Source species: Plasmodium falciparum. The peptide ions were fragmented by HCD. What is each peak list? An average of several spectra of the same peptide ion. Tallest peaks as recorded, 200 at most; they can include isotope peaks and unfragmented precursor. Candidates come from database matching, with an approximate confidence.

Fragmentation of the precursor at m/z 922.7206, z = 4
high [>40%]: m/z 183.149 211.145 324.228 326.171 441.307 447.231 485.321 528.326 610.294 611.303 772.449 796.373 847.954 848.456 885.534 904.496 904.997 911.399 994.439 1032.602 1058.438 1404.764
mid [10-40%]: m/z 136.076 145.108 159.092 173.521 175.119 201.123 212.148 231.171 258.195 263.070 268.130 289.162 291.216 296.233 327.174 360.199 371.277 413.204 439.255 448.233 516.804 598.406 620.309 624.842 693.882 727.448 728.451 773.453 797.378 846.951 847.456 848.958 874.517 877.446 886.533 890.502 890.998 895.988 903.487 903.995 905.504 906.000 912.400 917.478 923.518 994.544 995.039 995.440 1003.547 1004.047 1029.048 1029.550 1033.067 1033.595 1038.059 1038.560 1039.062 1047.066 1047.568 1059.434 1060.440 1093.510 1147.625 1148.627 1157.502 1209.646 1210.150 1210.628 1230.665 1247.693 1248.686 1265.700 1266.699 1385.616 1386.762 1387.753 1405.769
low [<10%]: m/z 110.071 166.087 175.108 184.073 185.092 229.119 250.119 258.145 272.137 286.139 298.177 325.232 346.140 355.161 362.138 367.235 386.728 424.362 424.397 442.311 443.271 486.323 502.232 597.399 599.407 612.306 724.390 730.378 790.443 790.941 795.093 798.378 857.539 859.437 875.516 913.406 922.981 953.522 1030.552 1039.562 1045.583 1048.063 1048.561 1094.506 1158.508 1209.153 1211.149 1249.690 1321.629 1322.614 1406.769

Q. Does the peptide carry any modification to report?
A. Yes, it carries an iTRAQ 4-plex tag on the N-terminus, an iTRAQ 4-plex tag on K11 and oxidation on M22.

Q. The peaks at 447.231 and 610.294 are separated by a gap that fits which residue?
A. A gap of 163.063 fits tyrosine (Y), residue mass 163.063.

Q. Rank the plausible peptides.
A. {"[iTRAQ4plex]-IINIEFGNFDK[iTRAQ4plex]DLPTSPIDLVM[Oxidation]DWYSANR": "secure, 99%"}

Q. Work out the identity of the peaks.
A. 136.076 = imm(Y) | 145.108 = tag ion | 159.092 = imm(W) | 175.119 = y1 | 258.195 = b1 | 268.130 = PTS-H2O internal | 272.137 = y2-NH3 | 286.139 = PTS internal | 289.162 = y2 | 298.177 = SPI internal | 326.171 = DLP internal | 327.174 = DLP internal iso1 | 360.199 = y3 | 362.138 = VM[Oxidation]D internal | 371.277 = b2 | 413.204 = SPID internal | 439.255 = PIDL internal | 447.231 = y4 | 448.233 = y4 iso1 | 485.321 = b3 | 486.323 = b3 iso1 | 598.406 = b4 | 599.407 = b4 iso1 | 610.294 = y5 | 611.303 = PTSPID internal | 612.306 = PTSPID internal iso1 | 727.448 = b5 | 728.451 = b5 iso1 | 790.443 = b11++ | 790.941 = b11++ iso1 | 796.373 = y6 | 797.378 = y6 iso1 | 798.378 = y6 iso2 | 847.954 = b12++ | 848.456 = b12++ iso1 | 848.958 = b12++ iso2 | 874.517 = b6 | 875.516 = b6 iso1 | 895.988 = b13-NH3++ | 904.496 = b13++ | 904.997 = b13++ iso1 | 905.504 = b13++ iso2 | 906.000 = b13++ iso3 | 911.399 = y7 | 912.400 = y7 iso1 | 913.406 = y7 iso2 | 994.439 = y8-CH4SO | 994.544 = b15-H2O++ | 995.039 = b15-H2O++ iso1 | 995.440 = y8-CH4SO iso1 | 1003.547 = b15++ | 1004.047 = b15++ iso1 | 1038.059 = b16-H2O++ | 1038.560 = b16-H2O++ iso1 | 1039.062 = b16-H2O++ iso2 | 1039.562 = b16-H2O++ iso3 | 1045.583 = b8 | 1047.066 = b16++ | 1047.568 = b16++ iso1 | 1048.063 = b16++ iso2 | 1048.561 = b16++ iso3 | 1058.438 = y8 | 1059.434 = y8 iso1 | 1060.440 = y8 iso2 | 1093.510 = y9-CH4SO | 1094.506 = y9-CH4SO iso1 | 1157.502 = y9 | 1158.508 = y9 iso1 | 1209.646 = b19++ | 1210.150 = b19++ iso1 | 1321.629 = y11-CH4SO | 1322.614 = y11-CH4SO iso1 | 1385.616 = y11

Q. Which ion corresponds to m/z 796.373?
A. That peak, m/z 796.373, is y6: the last 6 residues (WYSANR), charge 1+.

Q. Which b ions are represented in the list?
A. b1, b2, b3, b4, b5, b6, b8, b11, b12, b13, b15, b16 and b19.